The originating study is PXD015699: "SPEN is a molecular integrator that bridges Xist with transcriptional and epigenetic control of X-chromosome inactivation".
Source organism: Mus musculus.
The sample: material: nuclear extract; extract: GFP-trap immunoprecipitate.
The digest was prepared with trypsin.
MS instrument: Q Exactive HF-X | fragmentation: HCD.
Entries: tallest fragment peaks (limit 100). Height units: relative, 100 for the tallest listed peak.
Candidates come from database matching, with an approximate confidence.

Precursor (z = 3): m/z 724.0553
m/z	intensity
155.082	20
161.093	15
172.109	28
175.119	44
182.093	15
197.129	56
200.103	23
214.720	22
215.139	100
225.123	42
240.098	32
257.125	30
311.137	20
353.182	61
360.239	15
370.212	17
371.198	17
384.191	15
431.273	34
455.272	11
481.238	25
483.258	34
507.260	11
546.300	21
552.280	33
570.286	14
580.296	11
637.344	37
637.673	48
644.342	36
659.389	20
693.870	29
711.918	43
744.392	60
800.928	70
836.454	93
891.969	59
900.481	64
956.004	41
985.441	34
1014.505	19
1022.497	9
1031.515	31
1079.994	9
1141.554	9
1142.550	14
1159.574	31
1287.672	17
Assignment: ELQQALTVKQNEELDRQK [99%]
Precursor mass error: +2.4 ppm
Intensity explained: 69%
Bond coverage: 11 of 17
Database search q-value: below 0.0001
From protein: Structural maintenance of chromosomes protein 5 (Smc5, Q8CG46)
Position in protein: 354-371
Order not fixed by the main ion series: E1-Q3, N11-E13, R16-K18
Interpreted peaks: 172.11 (int(QA-28)) | 200.10 (int(QA)) | 215.14 (a2) | 225.12 (b2-18) | 257.13 (int(QQ)) | 353.18 (b3-18) | 370.21 (int(LQQ)) | 371.20 (b3) | 431.27 (y3) | 481.24 (b4-18) | 507.26 (y8-18^2) | 546.30 (y4) | 552.28 (b5-18) | 570.29 (b5) | 580.30 (y9^2) | 644.34 (y10^2) | 659.39 (y5) | 693.87 (y11^2) | 744.39 (y12^2) | 800.93 (y13^2) | 836.45 (y14^2) | 891.97 (y15-17^2) | 900.48 (y15^2) | 956.00 (y16-17^2) | 1014.51 (y8-17) | 1031.52 (y8) | 1141.55 (y9-18) | 1142.55 (y9-17) | 1159.57 (y9) | 1287.67 (y10)